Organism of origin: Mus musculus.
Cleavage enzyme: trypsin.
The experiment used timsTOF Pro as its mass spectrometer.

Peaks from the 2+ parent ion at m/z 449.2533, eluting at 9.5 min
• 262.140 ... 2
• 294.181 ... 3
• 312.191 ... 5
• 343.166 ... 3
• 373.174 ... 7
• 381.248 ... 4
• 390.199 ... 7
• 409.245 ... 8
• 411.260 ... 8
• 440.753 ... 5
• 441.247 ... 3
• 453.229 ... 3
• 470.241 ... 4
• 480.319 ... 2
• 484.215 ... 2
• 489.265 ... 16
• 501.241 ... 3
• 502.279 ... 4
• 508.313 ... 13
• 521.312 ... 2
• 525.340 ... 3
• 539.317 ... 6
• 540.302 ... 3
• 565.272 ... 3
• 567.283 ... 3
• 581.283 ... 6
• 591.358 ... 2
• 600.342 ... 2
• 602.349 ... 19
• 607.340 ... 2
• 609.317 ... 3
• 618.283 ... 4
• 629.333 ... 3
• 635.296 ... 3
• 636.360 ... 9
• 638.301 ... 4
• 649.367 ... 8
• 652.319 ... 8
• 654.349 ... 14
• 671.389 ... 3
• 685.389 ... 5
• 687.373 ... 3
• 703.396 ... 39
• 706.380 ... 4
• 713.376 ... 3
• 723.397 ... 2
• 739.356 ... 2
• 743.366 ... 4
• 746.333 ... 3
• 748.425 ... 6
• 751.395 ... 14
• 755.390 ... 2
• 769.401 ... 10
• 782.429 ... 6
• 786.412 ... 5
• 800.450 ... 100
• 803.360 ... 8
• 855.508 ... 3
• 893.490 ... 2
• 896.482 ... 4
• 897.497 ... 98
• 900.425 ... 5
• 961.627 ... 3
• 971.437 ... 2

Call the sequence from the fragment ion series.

A precursor at m/z 449.2533 with charge 2+ means a neutral mass of 896.492 Da.

From a start of water plus a proton (19.018), the y ions read from the C-terminal end:
y2 262.140: +243.122 = maybe D + K, or R + S; order not shown
y3 390.199: +128.059 = Q
y4 489.265: +99.066 = V
y5 602.349: +113.084 = L/I
y6 703.396: +101.047 = T
y7 800.450: +97.054 = P
Whole peptide (MH+) minus the last y ion: 97.05 = P

b ions, from the N-terminus, starting at a proton (1.007):
b ion 409.245: +408.238 = a gap (residues unknown)
b ion 508.313: +99.068 = V
b ion 636.360: +128.047 = Q
b ion 751.395: +115.035 = D
MH+ minus water minus the last b ion: 128.09 = K

The peptide assignment is PPTIVQDK, for which the calculated mass is 896.497 Da. These steps cannot tell L from I.

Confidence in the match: confident, 99%
Peak annotations: 800.450 y7, 897.497 parent, 703.396 y6, 602.349 y5, 489.265 y4, 751.395 b7, 654.349 internal PTIVQD, 508.313 b5, 636.360 b6, 411.260 internal PTIV, 409.245 b4, 390.199 y3, 373.174 y3-NH3, 782.429 y7-H2O, 539.317 internal PTIVQ, 312.191 internal PTI, 685.389 y6-H2O, 381.248 a4, 294.181 internal PTI-H2O, 262.140 y2, 480.319 a5, 723.397 a7